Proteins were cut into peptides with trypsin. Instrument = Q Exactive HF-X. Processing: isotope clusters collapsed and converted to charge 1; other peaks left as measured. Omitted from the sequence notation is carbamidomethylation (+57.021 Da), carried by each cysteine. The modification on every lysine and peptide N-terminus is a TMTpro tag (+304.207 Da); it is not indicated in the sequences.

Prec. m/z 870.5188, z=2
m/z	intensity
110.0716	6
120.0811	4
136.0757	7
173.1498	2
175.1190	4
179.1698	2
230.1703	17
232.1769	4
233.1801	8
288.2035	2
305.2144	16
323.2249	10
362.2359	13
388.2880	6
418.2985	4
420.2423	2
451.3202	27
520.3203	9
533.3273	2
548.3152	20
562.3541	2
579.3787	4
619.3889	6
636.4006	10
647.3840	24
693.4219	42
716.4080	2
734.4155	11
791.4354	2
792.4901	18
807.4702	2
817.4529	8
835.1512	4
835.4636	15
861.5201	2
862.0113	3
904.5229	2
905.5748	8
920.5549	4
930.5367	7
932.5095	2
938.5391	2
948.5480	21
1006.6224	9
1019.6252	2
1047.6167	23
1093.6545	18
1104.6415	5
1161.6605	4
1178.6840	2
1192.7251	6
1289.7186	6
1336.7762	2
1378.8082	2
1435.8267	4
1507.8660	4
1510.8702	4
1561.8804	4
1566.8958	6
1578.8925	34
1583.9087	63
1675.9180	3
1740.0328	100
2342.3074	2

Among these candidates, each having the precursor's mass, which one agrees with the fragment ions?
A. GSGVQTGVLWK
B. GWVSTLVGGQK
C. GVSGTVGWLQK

B (GWVSTLVGGQK).

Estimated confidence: 0.99
Fragment matches:
mz,ion
451.3202,y1
579.3787,y2
636.4006,y3
693.4219,y4
792.4901,y5
905.5748,y6
1006.6224,y7
1093.6545,y8
1192.7251,y9
1378.8082,y10
362.2359,b1
548.3152,b2
647.3840,b3
734.4155,b4
835.4636,b5
948.5480,b6
1047.6167,b7
1104.6415,b8
1161.6605,b9
1289.7186,b10
562.3541,y2-NH3
716.4080,b4-H2O
817.4529,b5-H2O
930.5367,b6-H2O
520.3203,a2
619.3889,a3
807.4702,a5
920.5549,a6
1019.6252,a7
861.5201,p-H2O²⁺
862.0113,p-NH3²⁺
1740.0328,p
305.2144,intact tag